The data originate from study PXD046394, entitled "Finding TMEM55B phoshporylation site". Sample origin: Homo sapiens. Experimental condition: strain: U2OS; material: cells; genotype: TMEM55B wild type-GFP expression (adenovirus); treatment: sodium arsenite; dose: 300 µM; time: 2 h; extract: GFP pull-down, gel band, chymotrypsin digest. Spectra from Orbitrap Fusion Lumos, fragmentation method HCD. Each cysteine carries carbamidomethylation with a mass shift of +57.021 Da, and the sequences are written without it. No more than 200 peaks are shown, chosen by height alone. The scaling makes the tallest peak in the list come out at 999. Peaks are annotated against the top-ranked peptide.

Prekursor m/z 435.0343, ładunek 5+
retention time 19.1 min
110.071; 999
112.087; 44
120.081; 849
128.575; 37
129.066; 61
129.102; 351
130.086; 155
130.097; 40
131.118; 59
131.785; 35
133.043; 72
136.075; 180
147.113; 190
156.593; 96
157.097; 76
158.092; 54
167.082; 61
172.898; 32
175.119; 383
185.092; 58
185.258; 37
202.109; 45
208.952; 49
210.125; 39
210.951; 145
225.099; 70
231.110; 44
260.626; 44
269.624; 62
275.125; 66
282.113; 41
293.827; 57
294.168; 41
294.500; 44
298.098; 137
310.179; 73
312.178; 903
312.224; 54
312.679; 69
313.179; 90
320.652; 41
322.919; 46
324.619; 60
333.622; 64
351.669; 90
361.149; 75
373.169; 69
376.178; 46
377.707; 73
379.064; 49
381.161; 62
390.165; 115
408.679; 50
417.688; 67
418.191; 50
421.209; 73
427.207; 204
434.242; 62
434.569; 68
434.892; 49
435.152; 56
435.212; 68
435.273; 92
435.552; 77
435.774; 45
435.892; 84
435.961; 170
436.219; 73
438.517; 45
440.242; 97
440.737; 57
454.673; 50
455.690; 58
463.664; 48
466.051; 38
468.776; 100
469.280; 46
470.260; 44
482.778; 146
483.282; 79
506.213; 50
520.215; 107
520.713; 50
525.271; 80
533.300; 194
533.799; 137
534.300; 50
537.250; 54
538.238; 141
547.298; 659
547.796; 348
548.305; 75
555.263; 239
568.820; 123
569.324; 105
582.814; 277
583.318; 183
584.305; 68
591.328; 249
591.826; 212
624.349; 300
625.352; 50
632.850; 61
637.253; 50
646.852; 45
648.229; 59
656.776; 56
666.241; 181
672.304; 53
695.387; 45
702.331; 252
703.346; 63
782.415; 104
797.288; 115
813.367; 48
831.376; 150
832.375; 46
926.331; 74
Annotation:
110.07,imm(H)
547.30,b9^2+
129.10,y1-18
547.80,b9^2+ iso1
624.35,y6
582.81,b10^2+
147.11,y1
583.32,b10^2+ iso1
130.09,y1-17
482.78,b8^2+
782.42,y8
440.24,y9^2+
483.28,b8^2+ iso1
377.71,b6^2+
293.83,y9^3+
625.35,y6 iso1
646.85,b11^2+
695.39,y7
112.09,imm(R-17)
Interpretation: RGQQQRPLEAQPSAPGHSVK [fairly high]
Elemental formula: C91H151N33O29
Theoretical neutral mass: 2170.1355 Da
Error: -0.2 ppm
Intensity explained: 30%
Bonds covered: 9 of 19
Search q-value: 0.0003
Protein: Myocardin-related transcription factor B (MRTFB, Q9ULH7)
Species: Homo sapiens
Measured neutral mass: 2170.135 Da
Residues whose order the peaks leave open: R1-R6, P7-L8, P15-V19
Probable second peptide in the scan: ICHHSSGMEFQDHR (4+, m/z 435.94): y1 175.12, y2 312.18, y3 427.21, y4 555.26, y5 702.33, y6 831.38